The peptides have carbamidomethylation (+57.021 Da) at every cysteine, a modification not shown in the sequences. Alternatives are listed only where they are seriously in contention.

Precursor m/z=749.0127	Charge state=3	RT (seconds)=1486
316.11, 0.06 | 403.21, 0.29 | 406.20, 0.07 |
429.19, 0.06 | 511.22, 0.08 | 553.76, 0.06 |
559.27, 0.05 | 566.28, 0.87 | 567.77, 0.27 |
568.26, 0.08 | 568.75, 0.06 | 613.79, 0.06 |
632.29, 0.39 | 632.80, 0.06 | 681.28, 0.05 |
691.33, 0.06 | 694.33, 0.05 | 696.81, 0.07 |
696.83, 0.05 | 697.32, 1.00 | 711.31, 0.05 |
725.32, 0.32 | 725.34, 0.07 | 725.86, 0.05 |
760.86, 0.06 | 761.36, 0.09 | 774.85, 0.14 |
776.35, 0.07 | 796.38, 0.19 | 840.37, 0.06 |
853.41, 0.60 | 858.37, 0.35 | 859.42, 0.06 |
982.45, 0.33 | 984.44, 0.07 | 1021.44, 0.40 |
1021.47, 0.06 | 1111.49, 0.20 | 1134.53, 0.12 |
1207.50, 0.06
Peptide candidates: {"GDGAHSSFVYLEEGVMYPMR": "probable"}
PTMs: none
Precursor mass error: +8.1 ppm
Share of listed intensity explained: 83%
Cleavages seen: 9 of 19
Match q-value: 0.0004
Neutral mass: 2244.016 Da
Peak assignments: 403.21 [y3 +PMR]; 566.28 [y4 +Y]; 697.32 [y5 +M]; 796.38 [y6 +V]; 853.41 [y7 +G]; 982.45 [y8 +E]; 1111.49 [y9 +E]; 694.33 [y11^2 +YL]; 858.37 [b9]; 1021.44 [b10 +Y]; 511.22 [b10^2]; 1134.53 [b11 +L]; 567.77 [b11^2]; 632.29 [b12^2 +E]; 696.81 [b13^2 +E]; 725.32 [b14^2 +G]; 774.85 [b15^2 +V]; 840.37 [b16^2 +M]; 316.11 [int EEG]; 406.20 [int YLE]

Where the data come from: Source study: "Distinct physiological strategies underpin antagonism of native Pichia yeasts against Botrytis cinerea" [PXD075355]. The study covers Pichia kudriavzevii and Pichia kluyveri. Recorded for this sample: material: cells from culture; treatment: mono-culture. Digested with trypsin. Acquired on timsTOF Pro.